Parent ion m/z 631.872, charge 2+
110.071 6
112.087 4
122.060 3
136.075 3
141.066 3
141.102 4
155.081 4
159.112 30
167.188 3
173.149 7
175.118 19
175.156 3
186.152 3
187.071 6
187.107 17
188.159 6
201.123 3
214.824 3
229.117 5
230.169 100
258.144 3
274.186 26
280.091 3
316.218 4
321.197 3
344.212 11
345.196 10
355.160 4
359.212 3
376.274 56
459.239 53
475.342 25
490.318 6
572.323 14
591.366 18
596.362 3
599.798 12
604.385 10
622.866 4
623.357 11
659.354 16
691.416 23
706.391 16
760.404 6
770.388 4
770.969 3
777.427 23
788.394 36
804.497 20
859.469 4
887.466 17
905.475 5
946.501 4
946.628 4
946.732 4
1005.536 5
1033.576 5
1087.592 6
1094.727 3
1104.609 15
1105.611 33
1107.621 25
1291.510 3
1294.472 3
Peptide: [TMT6plex]-NDISEVK[TMT6plex] [high, 99%]
Formula: C49[13C]8H97N11[15N]2O18
Theoretical neutral mass: 1261.7284 Da
Matched intensity: 52%
Taxon: Chlamydomonas reinhardtii
Neutral mass: 1261.729 Da
Order taken from the database: none
Marked peaks:
tag ion	230.169
y1	376.274
b2	459.239
b5	788.394
y2	475.342
y4	691.416
y5	804.497
b6	887.466
b4	659.354
b3	572.323
p-17(2+)	623.357
b1	344.212
y3	604.385
a5	760.404
b5-18	770.388
a1	316.218
p-18(2+)	622.866
a6	859.469

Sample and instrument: The origin of the sample is Chlamydomonas reinhardtii. Protease: trypsin. Fragmentation technique: HCD.